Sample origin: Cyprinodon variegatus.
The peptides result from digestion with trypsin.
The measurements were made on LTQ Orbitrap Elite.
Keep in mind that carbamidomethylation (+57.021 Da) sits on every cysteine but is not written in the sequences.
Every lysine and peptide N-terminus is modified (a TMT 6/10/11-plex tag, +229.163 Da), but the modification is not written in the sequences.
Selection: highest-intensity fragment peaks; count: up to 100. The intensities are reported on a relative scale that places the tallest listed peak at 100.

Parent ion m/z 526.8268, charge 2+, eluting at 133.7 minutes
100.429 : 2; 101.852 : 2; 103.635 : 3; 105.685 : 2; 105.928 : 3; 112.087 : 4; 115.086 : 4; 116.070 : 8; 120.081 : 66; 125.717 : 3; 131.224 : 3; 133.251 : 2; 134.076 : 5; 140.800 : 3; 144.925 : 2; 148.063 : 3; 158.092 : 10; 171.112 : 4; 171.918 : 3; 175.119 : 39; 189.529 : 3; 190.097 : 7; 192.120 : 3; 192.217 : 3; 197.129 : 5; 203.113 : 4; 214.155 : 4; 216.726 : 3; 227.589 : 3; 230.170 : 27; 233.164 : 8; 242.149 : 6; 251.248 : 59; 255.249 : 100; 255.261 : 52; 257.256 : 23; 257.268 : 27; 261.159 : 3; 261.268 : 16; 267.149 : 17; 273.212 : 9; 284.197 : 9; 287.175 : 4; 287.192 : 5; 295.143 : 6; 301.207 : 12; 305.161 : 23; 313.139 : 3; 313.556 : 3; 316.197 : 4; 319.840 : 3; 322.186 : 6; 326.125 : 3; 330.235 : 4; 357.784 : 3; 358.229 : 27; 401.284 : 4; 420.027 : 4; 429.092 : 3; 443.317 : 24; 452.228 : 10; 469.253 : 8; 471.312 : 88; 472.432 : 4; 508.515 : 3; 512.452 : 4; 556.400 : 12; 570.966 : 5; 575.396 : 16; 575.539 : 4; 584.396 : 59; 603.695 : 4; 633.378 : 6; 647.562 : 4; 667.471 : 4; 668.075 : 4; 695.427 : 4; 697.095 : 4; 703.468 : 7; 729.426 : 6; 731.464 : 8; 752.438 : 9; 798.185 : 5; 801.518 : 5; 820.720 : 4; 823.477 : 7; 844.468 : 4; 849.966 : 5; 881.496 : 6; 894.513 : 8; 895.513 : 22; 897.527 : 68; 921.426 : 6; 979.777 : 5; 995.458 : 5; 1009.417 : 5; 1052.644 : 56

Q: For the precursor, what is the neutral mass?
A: Evaluating 2 × (m/z − 1.00728) gives 1051.639 Da.

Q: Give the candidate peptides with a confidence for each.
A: AGLIFFR
P(correct): 0.99
Could also be: none found

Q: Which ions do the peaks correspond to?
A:
b3+ 471.312
immonium F 120.081
b4+ 584.396
parent+ 1052.644
y1+ 175.119
b2+ 358.229
whole tag 230.170
a3+ 443.317
y2-NH3+ 305.161
b1+ 301.207
a4+ 556.400
y3-NH3+ 452.228
y1-NH3+ 158.092
internal-GLI 284.197
a1+ 273.212
y6+ 752.438
y3+ 469.253
b5+ 731.464
a5+ 703.468
y2+ 322.186
y5+ 695.427
a2+ 330.235
immonium R-NH3 112.087

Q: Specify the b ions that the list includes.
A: b1, b2, b3, b4 and b5.